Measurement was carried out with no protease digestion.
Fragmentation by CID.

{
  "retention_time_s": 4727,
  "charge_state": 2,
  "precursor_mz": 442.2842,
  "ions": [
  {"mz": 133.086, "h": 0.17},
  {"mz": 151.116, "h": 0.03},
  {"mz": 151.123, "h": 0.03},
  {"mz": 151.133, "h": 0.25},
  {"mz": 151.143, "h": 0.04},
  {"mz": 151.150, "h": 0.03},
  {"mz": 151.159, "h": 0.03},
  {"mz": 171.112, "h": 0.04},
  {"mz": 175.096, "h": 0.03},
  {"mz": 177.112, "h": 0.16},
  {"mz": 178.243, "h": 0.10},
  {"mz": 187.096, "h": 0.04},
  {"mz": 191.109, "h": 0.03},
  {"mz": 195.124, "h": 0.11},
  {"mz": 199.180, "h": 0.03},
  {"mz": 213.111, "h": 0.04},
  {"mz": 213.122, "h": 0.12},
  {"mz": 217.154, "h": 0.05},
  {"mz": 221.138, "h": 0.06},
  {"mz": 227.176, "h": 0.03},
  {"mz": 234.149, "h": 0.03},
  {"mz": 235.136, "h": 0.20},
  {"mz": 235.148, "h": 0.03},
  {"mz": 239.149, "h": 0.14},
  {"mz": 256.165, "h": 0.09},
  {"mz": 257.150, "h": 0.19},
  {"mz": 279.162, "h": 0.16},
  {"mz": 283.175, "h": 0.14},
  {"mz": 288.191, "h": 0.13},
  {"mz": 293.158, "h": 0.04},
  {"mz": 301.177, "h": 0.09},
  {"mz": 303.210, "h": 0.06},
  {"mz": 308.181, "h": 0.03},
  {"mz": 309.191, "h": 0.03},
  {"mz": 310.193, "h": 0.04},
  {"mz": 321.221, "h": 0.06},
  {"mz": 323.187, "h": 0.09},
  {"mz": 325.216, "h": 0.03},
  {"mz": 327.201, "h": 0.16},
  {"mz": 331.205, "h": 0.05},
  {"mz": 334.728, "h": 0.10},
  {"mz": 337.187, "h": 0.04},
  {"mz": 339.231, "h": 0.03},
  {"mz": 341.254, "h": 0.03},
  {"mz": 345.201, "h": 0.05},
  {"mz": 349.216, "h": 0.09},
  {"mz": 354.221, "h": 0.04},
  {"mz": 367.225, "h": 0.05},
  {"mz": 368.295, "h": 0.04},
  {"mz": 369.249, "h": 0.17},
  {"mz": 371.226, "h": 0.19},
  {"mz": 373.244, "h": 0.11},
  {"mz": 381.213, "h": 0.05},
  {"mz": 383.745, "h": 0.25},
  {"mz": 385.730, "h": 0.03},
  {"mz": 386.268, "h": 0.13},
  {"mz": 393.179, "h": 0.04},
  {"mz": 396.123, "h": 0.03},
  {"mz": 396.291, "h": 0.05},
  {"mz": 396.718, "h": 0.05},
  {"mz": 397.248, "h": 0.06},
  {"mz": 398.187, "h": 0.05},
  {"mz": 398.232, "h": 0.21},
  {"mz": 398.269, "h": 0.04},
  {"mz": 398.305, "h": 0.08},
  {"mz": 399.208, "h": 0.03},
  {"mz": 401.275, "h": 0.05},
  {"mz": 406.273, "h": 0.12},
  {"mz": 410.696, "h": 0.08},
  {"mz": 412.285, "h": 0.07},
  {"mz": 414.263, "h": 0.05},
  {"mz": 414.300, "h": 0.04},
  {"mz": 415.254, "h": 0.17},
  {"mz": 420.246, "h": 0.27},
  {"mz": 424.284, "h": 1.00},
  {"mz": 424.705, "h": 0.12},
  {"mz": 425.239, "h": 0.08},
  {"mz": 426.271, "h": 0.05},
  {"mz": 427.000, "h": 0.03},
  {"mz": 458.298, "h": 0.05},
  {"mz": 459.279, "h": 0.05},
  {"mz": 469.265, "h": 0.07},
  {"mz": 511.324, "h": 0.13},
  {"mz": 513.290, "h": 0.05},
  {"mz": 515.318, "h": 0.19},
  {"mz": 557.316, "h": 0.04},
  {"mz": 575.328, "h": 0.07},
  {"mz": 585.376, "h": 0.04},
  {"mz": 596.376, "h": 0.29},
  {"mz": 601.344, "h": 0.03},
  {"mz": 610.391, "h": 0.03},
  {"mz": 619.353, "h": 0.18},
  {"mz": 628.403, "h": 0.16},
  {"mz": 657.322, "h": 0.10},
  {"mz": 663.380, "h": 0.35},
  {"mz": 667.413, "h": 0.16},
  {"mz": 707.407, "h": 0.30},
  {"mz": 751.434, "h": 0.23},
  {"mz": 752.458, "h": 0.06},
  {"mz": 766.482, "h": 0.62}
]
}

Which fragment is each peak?
217.15 = y2 +VV, 288.19 = y3 +A, 401.28 = y4 +I, 458.30 = y5 +G, 515.32 = y6 +G, 628.40 = y7 +L, 256.17 = b3 +ALA, 369.25 = b4 +L, 426.27 = b5 +G, 596.38 = b7 +GI, 667.41 = b8 +A, 766.48 = b9 +V, 341.25 = a4

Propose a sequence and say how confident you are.
ALALGGIAVV, near certain

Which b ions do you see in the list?
b3, b4, b5, b7, b8 and b9.

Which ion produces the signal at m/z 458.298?
You are looking at y5 at m/z 458.298, which corresponds to the last 5 residues (GIAVV), charge 1+.

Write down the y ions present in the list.
y2, y3, y4, y5, y6 and y7.

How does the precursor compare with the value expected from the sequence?
The calculated value is m/z 442.2842, and the resulting error is 0.0 ppm.